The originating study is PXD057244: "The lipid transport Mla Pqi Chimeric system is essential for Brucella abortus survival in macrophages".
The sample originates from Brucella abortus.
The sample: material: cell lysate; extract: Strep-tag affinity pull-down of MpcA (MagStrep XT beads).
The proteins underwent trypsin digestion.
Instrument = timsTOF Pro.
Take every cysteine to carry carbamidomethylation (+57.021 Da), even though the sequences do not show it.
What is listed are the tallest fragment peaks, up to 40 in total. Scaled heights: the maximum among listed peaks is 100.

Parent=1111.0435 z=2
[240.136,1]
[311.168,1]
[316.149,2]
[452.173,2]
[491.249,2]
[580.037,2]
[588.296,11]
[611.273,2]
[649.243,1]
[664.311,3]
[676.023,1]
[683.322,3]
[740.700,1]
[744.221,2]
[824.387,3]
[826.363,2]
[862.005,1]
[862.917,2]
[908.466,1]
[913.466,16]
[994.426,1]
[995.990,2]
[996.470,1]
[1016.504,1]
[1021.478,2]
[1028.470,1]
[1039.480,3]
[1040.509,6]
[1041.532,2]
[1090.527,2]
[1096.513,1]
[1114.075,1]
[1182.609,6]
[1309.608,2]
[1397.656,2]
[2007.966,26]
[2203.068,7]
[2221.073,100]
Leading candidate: AAAPADGQAASQPATPVEPSAGEK, 90%
Calculated monoisotopic mass: 2220.0659 Da
Mass error: +3.0 ppm
Intensity explained: 79%
Protein: Antifreeze protein, type I (BruAb1_1441, Q57C63)
Interpreted peaks: int(AAP) at 240.136 | b4 at 311.168 | y3-NH3 at 316.149 | y5 at 491.249 | y6 at 588.296 | b8-H2O at 664.311 | b10 at 824.387 | y18 2+ at 862.917 | y9 at 913.466 | y21-NH3 2+ at 995.990 | b12-H2O at 1021.478 | b12 at 1039.480 | y12 at 1182.609 | y21 at 2007.966 | p at 2221.073